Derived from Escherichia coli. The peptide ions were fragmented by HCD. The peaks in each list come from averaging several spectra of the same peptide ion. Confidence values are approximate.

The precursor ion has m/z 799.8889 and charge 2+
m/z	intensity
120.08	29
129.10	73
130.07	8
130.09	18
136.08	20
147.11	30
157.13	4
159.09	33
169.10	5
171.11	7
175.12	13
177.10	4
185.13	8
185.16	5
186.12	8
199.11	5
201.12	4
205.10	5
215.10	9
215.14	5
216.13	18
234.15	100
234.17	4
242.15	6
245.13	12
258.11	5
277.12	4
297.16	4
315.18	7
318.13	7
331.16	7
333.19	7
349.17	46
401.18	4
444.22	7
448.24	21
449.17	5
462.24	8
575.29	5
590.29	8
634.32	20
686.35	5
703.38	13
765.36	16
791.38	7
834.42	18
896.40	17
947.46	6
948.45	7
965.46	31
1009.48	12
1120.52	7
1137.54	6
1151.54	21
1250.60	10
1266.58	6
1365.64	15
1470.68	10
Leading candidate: KGFEQLMMWVDSK - 99%
Modifications: none | Monoisotopic mass: 1597.7633 Da | Intensity explained: 88% | Cleavages seen: 12 of 12 | From protein: DNA gyrase inhibitor (sbmC, P33012) | Order taken from the database: none
Peaks accounted for: 234.15 [y2] | 129.10 [y1-H2O] | 349.17 [y3] | 159.09 [immonium W] | 965.46 [b8] | 147.11 [y1] | 120.08 [immonium F] | 448.24 [y4] | 1151.54 [b9] | 634.32 [y5] | 834.42 [b7] | 216.13 [y2-H2O] | 130.09 [y1-NH3] | 896.40 [y7] | 765.36 [y6] | 1365.64 [b11] | 703.38 [b6] | 245.13 [int(LM)] | 1009.48 [y8] | 1470.68 [y12] | 1250.60 [b10] | 215.10 [int(VD)] | 186.12 [b2] | 462.24 [b4] | 590.29 [b5] | 331.16 [y3-H2O] | 444.22 [b4-H2O] | 791.38 [prec-NH3++] | 318.13 [int(MW)] | 1120.52 [y9-NH3] | 315.18 [b3-H2O] | 333.19 [b3] | 1137.54 [y9] | 242.15 [int(QL)] | 1266.58 [y10] | 947.46 [b8-H2O] | 169.10 [b2-NH3] | 686.35 [b6-NH3] | 258.11 [int(EQ)] | 205.10 [int(GF)] | 449.17 [int(MMW)] | 177.10 [int(GF-CO)] | 401.18 [int(WVD)] | 277.12 [int(FE)]